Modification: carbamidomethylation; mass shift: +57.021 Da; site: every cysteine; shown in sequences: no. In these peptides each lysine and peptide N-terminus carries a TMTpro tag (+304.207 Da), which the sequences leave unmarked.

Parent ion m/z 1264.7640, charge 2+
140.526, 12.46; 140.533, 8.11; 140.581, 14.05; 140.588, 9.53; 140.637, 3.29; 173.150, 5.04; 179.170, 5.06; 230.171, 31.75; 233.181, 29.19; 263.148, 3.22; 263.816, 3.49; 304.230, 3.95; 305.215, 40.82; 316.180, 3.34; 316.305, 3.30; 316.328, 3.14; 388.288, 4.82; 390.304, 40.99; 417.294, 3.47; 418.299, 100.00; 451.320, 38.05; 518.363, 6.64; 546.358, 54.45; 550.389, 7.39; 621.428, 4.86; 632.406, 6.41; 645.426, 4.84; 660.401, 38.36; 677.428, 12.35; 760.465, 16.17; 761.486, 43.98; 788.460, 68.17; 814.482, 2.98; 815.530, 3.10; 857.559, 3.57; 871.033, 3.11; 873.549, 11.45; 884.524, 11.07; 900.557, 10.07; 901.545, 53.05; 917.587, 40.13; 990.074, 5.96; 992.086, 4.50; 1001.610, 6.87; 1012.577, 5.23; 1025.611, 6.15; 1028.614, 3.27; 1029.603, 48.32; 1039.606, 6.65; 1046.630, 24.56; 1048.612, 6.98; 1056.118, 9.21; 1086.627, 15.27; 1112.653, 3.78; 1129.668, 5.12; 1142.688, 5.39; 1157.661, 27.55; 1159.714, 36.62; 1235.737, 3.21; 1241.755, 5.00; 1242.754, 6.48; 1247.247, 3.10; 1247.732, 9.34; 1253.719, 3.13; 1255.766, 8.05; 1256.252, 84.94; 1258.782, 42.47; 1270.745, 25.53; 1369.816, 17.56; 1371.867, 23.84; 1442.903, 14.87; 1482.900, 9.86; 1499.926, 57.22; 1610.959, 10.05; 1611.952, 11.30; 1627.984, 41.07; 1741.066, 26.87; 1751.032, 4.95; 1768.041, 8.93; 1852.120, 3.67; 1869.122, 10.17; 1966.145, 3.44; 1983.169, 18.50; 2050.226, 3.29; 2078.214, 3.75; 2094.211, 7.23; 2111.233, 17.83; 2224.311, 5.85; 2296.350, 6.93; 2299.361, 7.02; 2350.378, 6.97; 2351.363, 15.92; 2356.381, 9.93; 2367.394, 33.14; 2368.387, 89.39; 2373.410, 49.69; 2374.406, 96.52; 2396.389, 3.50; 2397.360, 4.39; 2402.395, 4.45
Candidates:
1. LQNQLQGAIVIERPNVK	99%
Mods: only the fixed ones
Formula: C100[13C]14H196N28[15N]4O31
Backbone bonds with an ion: 15 of 16
From protein: Vacuolar protein sorting-associated protein 4B (VPS4B, O75351)
Location: 116-132
Neutral mass: 2527.513 Da
Residues whose order the peaks leave open: P14-N15
Annotation: 418.299 is b1; 1256.252 is parent-NH3++; 788.460 is b4; 1499.926 is y11; 546.358 is b2; 901.545 is b5; 1029.603 is b6; 761.486 is y4; 1258.782 is y8; 1627.984 is y12; 390.304 is a1; 305.215 is whole tag; 917.587 is y5; 660.401 is b3; 451.320 is y1; 1159.714 is y7; 1157.661 is b8; 1741.066 is y13; 1270.745 is b9; 1046.630 is y6; 1371.867 is y9; 1983.169 is y15; 2111.233 is y16; 1369.816 is b10; 760.465 is a4; 1086.627 is b7; 1442.903 is y10; 677.428 is y9-H2O++; 873.549 is a5; 1611.952 is b12; 884.524 is b13++; 1869.122 is y14; 900.557 is y5-NH3; 1610.959 is y12-NH3; 1482.900 is b11; 1056.118 is y16++; 1768.041 is b13; 1255.766 is parent-H2O++; 550.389 is y2; 2094.211 is y16-NH3; 1001.610 is a6; 1039.606 is b16++; 518.363 is a2; 1242.754 is a9; 632.406 is a3; 990.074 is b15++; 1142.688 is y7-NH3; 1012.577 is b6-NH3; 1129.668 is a8; 1241.755 is y8-NH3; 992.086 is y15++; 2078.214 is b16; 1966.145 is y15-NH3; 1028.614 is y6-H2O; 1253.719 is b9-NH3; 871.033 is y13++

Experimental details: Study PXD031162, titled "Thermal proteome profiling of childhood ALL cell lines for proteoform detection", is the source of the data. Sample from Homo sapiens. Sample conditions: material: cells; health: childhood B cell precursor acute lymphoblastic leukemia; extract: soluble protein after heat treatment; fraction: 56. Proteolysis was carried out with trypsin. Fragmentation by HCD; spectra measured on Q Exactive HF.